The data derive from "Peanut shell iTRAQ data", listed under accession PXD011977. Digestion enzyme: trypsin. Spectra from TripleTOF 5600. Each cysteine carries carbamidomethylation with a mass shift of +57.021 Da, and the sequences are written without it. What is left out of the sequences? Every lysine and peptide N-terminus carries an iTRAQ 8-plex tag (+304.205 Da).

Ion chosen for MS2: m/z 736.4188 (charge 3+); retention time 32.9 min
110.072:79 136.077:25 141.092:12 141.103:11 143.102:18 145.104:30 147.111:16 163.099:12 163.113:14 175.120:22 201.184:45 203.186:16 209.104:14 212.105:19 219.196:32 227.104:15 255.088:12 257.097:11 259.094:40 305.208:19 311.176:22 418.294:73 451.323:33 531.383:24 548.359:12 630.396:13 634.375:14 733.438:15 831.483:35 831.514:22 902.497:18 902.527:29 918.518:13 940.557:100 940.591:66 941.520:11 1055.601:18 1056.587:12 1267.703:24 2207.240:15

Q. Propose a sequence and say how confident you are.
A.
  ILQGDAHIDPNVLQLTR, probability 0.99

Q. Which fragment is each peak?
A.
y1 175.120
y5 630.396
y8 940.557
y9 1055.601
b1 418.294
b2 531.383
b5 831.483
b6 902.527
b9 1267.703
precursor 2207.240
int. AH 209.104
int. PN 212.105
imm H 110.072